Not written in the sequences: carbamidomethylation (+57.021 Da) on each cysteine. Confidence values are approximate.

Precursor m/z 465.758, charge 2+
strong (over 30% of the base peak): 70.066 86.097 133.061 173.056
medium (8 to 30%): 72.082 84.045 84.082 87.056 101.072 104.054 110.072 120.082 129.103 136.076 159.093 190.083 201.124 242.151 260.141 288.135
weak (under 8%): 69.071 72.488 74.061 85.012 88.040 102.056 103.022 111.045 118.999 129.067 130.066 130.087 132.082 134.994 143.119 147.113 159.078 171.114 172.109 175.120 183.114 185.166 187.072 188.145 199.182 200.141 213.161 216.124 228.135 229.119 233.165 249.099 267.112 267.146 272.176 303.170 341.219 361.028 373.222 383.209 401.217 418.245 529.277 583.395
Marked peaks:
| m/z | ion |
|---|---|
| 72.082 | immonium V |
| 74.061 | a1 |
| 84.045 | immonium Q-NH3 |
| 86.097 | immonium L/I |
| 87.056 | immonium N |
| 101.072 | immonium Q |
| 133.061 | y1 |
| 143.119 | int IG-CO |
| 159.093 | immonium W |
| 171.114 | int IG |
| 173.056 | y2-NH3 |
| 185.166 | int VI-CO |
| 190.083 | y2 |
| 200.141 | int QV-CO |
| 213.161 | int VI |
| 228.135 | int QV |
| 242.151 | int IQ |
| 260.141 | a2 |
| 288.135 | b2 |
| 303.170 | y3 |
| 341.219 | int IQV |
| 373.222 | a3 |
| 383.209 | b3-H2O |
| 401.217 | b3 |
| 529.277 | b4 |
Top candidate: TWIQVIGN [0.98]
Modifications: none | Calculated monoisotopic mass: 929.4971 Da | Matched intensity: 57% | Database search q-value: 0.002 | Stretches of unproven order: T1-W2

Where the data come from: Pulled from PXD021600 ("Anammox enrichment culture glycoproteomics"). Species listed for the study: Candidatus Kuenenia stuttgartensis and Candidatus Brocadia sapporoensis. Experimental condition: material: enrichment culture biomass. Protein cleavage by trypsin. Note that the data were acquired on Q Exactive with HCD fragmentation.